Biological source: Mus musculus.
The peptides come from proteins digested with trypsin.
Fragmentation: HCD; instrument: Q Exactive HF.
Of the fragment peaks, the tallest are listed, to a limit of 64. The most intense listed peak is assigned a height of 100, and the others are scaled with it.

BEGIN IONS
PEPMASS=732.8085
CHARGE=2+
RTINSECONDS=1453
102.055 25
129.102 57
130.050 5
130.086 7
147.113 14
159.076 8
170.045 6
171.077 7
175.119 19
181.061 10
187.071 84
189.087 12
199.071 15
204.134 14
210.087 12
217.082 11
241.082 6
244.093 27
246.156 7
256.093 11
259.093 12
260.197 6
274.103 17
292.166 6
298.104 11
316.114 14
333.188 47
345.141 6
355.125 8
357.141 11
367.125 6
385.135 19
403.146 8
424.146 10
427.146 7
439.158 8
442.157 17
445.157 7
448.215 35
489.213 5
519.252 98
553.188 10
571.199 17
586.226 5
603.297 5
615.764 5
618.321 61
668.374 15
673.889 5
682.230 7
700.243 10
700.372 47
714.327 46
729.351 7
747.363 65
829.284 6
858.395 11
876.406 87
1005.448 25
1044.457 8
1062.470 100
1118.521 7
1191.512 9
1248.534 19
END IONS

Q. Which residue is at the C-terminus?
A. That is arginine (R).

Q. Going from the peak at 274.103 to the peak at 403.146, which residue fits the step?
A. That is a gap of 129.043, so it matches glutamate (E) (residue mass 129.043).

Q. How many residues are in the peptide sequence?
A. The peptide is 14 residues long.

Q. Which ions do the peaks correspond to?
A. 1062.470 = y10; 519.252 = y5; 876.406 = y8; 187.071 = GE internal; 747.363 = y7; 618.321 = y6; 333.188 = y3; 448.215 = y4; 244.093 = GEG internal; 1005.448 = y9; 102.055 = a1; 385.135 = b4-H2O; 175.119 = y1; 1248.534 = y12; 571.199 = b6-H2O; 442.157 = b5-H2O; 274.103 = b3; 199.071 = b2-H2O; 316.114 = EGE internal; 259.093 = EE internal; 189.087 = a2; 256.093 = b3-H2O; 217.082 = b2; 298.104 = EGE-H2O internal; 858.395 = y8-H2O; 700.243 = b7-H2O; 1191.512 = y11; 1044.457 = y10-H2O; 403.146 = b4; 159.076 = SA internal; 246.156 = y2; 445.157 = EGEE internal; 729.351 = y7-H2O; 241.082 = EE-H2O internal; 345.141 = ADSA internal; 829.284 = b8-H2O; 615.764 = y12-H2O^2

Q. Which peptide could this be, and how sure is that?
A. ESGEGEEEVADSAR (confidence 0.99)

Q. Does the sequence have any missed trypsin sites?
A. No missed sites.

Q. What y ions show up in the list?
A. y1, y2, y3, y4, y5, y6, y7, y8, y9, y10, y11 and y12.

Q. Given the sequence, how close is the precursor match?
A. The theoretical value, m/z 732.8079, yields a relative error of +0.8 ppm.

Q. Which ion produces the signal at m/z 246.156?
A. m/z 246.156 is labelled y2, which refers to the last 2 residues (AR), charge 1+.